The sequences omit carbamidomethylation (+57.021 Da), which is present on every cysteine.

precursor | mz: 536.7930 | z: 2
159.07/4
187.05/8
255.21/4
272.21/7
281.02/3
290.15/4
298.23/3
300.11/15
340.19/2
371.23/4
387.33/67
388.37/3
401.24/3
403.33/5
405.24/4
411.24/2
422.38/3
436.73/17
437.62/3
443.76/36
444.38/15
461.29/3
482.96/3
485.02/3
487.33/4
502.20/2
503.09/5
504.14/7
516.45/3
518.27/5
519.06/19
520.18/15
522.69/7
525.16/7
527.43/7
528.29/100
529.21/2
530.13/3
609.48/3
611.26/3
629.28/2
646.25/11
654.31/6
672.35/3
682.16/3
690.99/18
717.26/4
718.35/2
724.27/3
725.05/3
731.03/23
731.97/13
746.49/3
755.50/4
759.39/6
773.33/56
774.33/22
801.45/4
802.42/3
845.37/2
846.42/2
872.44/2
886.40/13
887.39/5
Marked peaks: 401.24 is y3, 773.33 is y6, 387.33 is y6²⁺, 886.40 is y7, 443.76 is y7²⁺, 187.05 is b2, 300.11 is b3, 525.16 is b5, 672.35 is b6, 801.45 is b7, 530.13 is y4-H2O, 654.31 is b6-H2O, 159.07 is a2, 774.33 is y6 isotope, 887.39 is y7 isotope
Candidate sequences: {"SVLPQFEPR": "firm"}
Molecular formula: C49H77N13O14
Monoisotopic mass: 1071.5713 Da
Precursor mass error: +0.1 ppm
Backbone bonds with an ion: 5 of 8
Precursor neutral mass: 1071.571 Da

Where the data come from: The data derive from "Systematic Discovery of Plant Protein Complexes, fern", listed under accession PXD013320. This sample is of Ceratopteris richardii origin. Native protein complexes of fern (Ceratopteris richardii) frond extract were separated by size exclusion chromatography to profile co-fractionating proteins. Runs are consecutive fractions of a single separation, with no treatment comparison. Protease: trypsin. The instrument used was Orbitrap Fusion. Fragment tolerance: 0.5 m/z.